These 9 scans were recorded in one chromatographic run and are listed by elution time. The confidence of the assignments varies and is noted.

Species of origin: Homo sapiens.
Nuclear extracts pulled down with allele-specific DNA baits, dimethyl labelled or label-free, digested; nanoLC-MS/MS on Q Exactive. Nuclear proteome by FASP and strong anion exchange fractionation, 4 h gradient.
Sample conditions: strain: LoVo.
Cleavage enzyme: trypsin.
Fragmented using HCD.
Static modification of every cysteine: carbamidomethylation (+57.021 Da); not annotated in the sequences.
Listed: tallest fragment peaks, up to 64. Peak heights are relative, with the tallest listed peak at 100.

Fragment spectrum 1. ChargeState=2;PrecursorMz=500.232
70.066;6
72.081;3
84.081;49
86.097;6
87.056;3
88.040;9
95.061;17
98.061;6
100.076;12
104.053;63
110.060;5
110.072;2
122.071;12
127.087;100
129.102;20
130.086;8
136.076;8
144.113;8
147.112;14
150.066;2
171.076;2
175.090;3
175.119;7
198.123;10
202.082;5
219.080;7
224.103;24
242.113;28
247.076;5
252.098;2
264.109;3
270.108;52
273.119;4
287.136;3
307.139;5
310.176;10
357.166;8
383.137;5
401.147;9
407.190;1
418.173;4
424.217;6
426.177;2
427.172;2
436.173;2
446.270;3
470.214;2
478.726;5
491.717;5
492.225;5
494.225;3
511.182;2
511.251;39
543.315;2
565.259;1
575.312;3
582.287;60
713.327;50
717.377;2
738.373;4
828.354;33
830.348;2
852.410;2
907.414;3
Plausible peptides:
1) [Carbamyl]-KDMASNYK | 99%
Peaks accounted for:
- imm K-NH3, 84.081
- imm N, 87.056
- imm D, 88.040
- imm M, 104.053
- y1-H2O, 129.102
- y1-NH3, 130.086
- imm Y, 136.076
- a1, 144.113
- y1, 147.112
- SN internal, 202.082
- DM-CO internal, 219.080
- DM internal, 247.076
- b2-NH3, 270.108
- ASN internal, 273.119
- b2, 287.136
- y2, 310.176
- y6 2+, 357.166
- b3-NH3, 401.147
- y3-NH3, 407.190
- b3, 418.173
- y3, 424.217
- b7 2+, 427.172
- precursor-NH3 2+, 491.717
- y4-NH3, 494.225
- y4, 511.251
- y5-NH3, 565.259
- y5, 582.287
- y6, 713.327
- y7, 828.354

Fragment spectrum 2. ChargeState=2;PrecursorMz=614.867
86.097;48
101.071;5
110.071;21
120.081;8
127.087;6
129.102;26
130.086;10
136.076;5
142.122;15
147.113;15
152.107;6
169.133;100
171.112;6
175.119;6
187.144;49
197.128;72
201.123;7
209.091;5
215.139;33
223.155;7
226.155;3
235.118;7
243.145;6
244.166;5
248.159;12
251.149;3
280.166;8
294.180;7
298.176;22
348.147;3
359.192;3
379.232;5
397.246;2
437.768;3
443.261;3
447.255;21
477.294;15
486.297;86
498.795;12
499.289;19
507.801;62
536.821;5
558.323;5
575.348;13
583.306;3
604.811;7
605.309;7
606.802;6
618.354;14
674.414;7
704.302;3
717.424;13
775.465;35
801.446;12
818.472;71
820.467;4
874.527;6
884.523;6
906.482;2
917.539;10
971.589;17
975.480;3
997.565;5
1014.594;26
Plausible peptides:
1) ITPVTVK[Carbamyl]AQTK | 95%
Peaks accounted for:
- imm L/I, 86.097
- imm Q, 101.071
- y1-H2O, 129.102
- y1-NH3, 130.086
- y1, 147.113
- a2, 187.144
- b2-H2O, 197.128
- VT internal, 201.123
- b2, 215.139
- K[Carbamyl]A internal, 243.145
- y2, 248.159
- TPV-H2O internal, 280.166
- b3-H2O, 294.180
- TPV internal, 298.176
- y3-NH3, 359.192
- PVTV internal, 397.246
- TVK[Carbamyl]A internal, 443.261
- y4, 447.255
- y9-H2O 2+, 498.795
- y9-NH3 2+, 499.289
- y9 2+, 507.801
- y10 2+, 558.323
- y5, 618.354
- y6, 717.424
- y7-NH3, 801.446
- y7, 818.472
- y8, 917.539
- y9-NH3, 997.565
- y9, 1014.594

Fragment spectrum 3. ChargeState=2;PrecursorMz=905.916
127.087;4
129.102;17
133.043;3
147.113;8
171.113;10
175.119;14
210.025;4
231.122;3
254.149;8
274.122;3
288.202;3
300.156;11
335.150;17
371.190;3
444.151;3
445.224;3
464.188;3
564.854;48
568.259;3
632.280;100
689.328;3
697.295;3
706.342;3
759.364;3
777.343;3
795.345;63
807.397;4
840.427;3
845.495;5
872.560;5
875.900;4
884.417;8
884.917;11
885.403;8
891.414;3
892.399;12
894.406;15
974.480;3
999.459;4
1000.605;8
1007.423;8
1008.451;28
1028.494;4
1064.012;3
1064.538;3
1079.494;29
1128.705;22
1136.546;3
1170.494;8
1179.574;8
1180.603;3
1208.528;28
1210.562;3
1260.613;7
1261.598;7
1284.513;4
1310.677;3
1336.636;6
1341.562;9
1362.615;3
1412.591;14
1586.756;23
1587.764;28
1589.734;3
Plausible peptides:
1) [Carbamyl]-GTICKEANVYPAECR | 98%
Peaks accounted for:
- imm C(cam), 133.043
- y1, 175.119
- IC internal, 274.122
- y2, 335.150
- y3, 464.188
- y5, 632.280
- y6-H2O, 777.343
- y6, 795.345
- y7, 894.406
- b9-NH3, 999.459
- y8, 1008.451
- y9, 1079.494
- y10, 1208.528
- y11, 1336.636

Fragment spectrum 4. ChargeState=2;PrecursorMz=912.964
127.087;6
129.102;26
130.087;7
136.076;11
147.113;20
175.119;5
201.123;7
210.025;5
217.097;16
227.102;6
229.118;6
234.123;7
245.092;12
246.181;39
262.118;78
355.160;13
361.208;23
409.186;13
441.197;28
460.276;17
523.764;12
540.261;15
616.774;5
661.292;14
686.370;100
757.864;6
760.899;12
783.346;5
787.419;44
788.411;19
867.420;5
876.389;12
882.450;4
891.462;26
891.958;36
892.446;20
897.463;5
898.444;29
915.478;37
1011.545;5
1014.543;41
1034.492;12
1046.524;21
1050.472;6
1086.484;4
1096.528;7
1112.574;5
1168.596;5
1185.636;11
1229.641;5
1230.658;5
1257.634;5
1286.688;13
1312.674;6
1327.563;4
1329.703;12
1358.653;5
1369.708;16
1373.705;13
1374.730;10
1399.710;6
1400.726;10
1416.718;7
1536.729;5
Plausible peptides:
1) FNFSGSK[Carbamyl]VQTPEVDVK | 99%
Peaks accounted for:
- y1-H2O, 129.102
- y1-NH3, 130.087
- y1, 147.113
- EV-CO internal, 201.123
- PE internal, 227.102
- EV internal, 229.118
- a2, 234.123
- b2-NH3, 245.092
- y2, 246.181
- b2, 262.118
- y3, 361.208
- b3, 409.186
- PEVD internal, 441.197
- y4, 460.276
- y6, 686.370
- y7, 787.419
- y8-H2O, 897.463
- y8-NH3, 898.444
- y8, 915.478
- y9, 1014.543
- y10, 1185.636
- y12-NH3, 1312.674
- y12, 1329.703
- y13-NH3, 1399.710
- y13, 1416.718

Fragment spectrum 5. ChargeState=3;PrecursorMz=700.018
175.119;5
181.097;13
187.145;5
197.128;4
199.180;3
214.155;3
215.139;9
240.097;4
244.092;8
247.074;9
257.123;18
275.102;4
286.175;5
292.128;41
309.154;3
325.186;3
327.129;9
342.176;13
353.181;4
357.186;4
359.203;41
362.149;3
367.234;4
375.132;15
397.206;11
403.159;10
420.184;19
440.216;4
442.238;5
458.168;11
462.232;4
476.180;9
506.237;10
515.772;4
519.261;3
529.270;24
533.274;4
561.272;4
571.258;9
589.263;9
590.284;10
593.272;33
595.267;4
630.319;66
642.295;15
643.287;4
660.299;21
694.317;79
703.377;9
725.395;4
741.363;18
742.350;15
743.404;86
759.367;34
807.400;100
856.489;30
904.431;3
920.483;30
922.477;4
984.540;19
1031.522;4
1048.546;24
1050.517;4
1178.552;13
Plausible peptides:
1) MDQTLAVYQQILTSM[Oxidation]PSR | 99%
Peaks accounted for:
- y1, 175.119
- TL-CO internal, 187.145
- TL-H2O internal, 197.128
- TL internal, 215.139
- DQ internal, 244.092
- b2, 247.074
- QQ internal, 257.123
- TLA internal, 286.175
- YQ internal, 292.128
- y3-NH3, 342.176
- y3, 359.203
- b3, 375.132
- YQQ internal, 420.184
- y4-CH4SO, 442.238
- b4-H2O, 458.168
- AVYQ internal, 462.232
- b4, 476.180
- y4, 506.237
- y9-H2O 2+, 515.772
- y5-CH4SO, 529.270
- YQQI internal, 533.274
- a5, 561.272
- b5-H2O, 571.258
- b5, 589.263
- y5, 593.272
- y6-CH4SO, 630.319
- b6-H2O, 642.295
- b6, 660.299
- y6, 694.317
- b7-H2O, 741.363
- y7-CH4SO, 743.404
- b7, 759.367
- y7, 807.400
- y8-CH4SO, 856.489
- y8, 920.483
- y9-CH4SO, 984.540
- y9-NH3, 1031.522
- y9, 1048.546
- b10, 1178.552

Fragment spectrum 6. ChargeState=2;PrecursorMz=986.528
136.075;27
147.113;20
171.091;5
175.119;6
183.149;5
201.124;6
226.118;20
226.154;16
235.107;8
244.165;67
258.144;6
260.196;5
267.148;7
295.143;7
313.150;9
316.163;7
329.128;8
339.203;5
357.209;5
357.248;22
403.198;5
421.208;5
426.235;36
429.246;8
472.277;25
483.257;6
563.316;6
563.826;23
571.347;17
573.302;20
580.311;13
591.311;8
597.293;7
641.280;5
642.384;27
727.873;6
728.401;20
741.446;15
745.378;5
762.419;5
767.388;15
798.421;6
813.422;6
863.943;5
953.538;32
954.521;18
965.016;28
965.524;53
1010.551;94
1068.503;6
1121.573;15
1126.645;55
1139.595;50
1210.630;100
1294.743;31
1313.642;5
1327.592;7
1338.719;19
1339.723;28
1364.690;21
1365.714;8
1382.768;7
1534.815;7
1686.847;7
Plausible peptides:
1) FSVSGLK[Carbamyl]AEGPDVAVDLPK | 99%
Peaks accounted for:
- y1, 147.113
- y2-H2O, 226.154
- b2, 235.107
- y2, 244.165
- SGL internal, 258.144
- b3-H2O, 316.163
- y3, 357.248
- b4-H2O, 403.198
- b4, 421.208
- SGLK[Carbamyl] internal, 429.246
- y4, 472.277
- a6, 563.316
- y5, 571.347
- b6-H2O, 573.302
- b6, 591.311
- y6, 642.384
- y7, 741.446
- b7-NH3, 745.378
- b7, 762.419
- y9, 953.538
- y10, 1010.551
- y11-H2O, 1121.573
- y11, 1139.595
- y12, 1210.630
- b13-NH3, 1313.642
- y13-NH3, 1364.690
- y15-NH3, 1534.815

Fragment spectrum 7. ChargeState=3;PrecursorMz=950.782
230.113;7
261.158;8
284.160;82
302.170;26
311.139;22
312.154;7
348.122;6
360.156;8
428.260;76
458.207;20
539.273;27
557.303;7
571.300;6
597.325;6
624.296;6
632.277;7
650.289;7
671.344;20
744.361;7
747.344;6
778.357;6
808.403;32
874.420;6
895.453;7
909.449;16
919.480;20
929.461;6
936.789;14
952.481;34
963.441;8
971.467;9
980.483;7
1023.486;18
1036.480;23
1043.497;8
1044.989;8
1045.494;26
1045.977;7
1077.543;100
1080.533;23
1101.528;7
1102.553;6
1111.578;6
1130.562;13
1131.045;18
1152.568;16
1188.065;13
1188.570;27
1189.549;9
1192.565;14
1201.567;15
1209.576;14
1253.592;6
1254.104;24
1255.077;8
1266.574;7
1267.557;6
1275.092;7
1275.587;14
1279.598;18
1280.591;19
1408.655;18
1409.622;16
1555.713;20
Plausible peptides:
1) STLMDTLFNTK[Carbamyl]FESDPATHNEPGVR | 95%
2) [Carbamyl]-STLMDTLFNTKFESDPATHNEPGVR | 5%
Peaks accounted for under the best match:
- LF internal, 261.158
- b3-H2O, 284.160
- b3, 302.170
- MDT internal, 348.122
- LMD internal, 360.156
- y4, 428.260
- y10 2+, 539.273
- y5, 557.303
- PATHNE internal, 650.289
- y6, 671.344
- b7-H2O, 744.361
- y14 2+, 778.357
- y7, 808.403
- b8, 909.449
- y9, 980.483
- b9, 1023.486
- y18-NH3 2+, 1036.480
- y18 2+, 1044.989
- y10, 1077.543
- y19 2+, 1101.528
- y11, 1192.565
- y21 2+, 1209.576
- y22-NH3 2+, 1266.574
- y22 2+, 1275.092
- y22 2+ isotope, 1275.587
- y12, 1279.598
- y12 isotope, 1280.591
- y13, 1408.655
- y14, 1555.713

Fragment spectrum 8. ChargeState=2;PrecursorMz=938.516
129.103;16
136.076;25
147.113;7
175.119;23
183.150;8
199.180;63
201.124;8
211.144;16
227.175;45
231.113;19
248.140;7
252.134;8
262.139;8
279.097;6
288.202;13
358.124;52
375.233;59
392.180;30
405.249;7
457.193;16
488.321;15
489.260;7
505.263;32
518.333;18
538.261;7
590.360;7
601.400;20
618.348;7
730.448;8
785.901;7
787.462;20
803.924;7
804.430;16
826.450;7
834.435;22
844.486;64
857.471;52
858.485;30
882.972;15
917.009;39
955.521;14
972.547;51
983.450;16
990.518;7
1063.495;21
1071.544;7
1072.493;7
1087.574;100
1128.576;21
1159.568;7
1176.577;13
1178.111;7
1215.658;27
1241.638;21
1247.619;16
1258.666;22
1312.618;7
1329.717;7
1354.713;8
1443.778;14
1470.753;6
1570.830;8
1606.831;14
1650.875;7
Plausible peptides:
1) [Carbamyl]-LIYDLKDQGGELLSLR | 65%
2) LIYDLK[Carbamyl]DQGGELLSLR | 30%
Peaks accounted for under the best match:
- a1, 129.103
- imm Y, 136.076
- y1, 175.119
- LL-CO internal, 199.180
- LS internal, 201.124
- LL internal, 227.175
- YD internal, 279.097
- y2, 288.202
- y3, 375.233
- IYD internal, 392.180
- a3, 405.249
- y4, 488.321
- IYDL internal, 505.263
- y5, 601.400
- y6, 730.448
- b14-H2O 2+, 785.901
- y7, 787.462
- y14 2+, 803.924
- y8, 844.486
- y9-NH3, 955.521
- y9, 972.547
- b9-H2O, 1071.544
- y10, 1087.574
- b10-H2O, 1128.576
- y11, 1215.658
- y13, 1443.778
- b14-H2O, 1570.830
- y14, 1606.831

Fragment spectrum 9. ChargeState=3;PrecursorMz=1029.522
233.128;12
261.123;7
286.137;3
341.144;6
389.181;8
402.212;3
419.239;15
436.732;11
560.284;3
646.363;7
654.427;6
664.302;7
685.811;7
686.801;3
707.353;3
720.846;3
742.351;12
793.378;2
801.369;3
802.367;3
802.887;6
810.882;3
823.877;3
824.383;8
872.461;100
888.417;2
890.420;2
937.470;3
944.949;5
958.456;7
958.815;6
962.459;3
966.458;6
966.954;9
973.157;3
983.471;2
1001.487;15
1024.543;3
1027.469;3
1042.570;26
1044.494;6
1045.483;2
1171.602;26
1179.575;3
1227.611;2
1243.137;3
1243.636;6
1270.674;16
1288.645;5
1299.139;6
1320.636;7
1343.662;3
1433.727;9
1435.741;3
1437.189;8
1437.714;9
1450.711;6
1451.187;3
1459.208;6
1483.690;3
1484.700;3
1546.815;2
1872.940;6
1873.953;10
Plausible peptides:
1) [Carbamyl]-AVPYQKFEAHPNDLYVEGLPENIPFR | 90%
Peaks accounted for:
- PY-CO internal, 233.128
- PY internal, 261.123
- VEG internal, 286.137
- PEN internal, 341.144
- PYQ internal, 389.181
- y3-NH3, 402.212
- y3, 419.239
- y7 2+, 436.732
- y5, 646.363
- PYQKFE internal, 793.378
- y7, 872.461
- b16 2+, 958.456
- y9-H2O, 1024.543
- y9, 1042.570
- y10, 1171.602
- y21 2+, 1243.137
- y21 2+ isotope, 1243.636
- y11, 1270.674
- y12, 1433.727
- y24 2+, 1437.189
- y13, 1546.815
- y16, 1872.940
- y16 isotope, 1873.953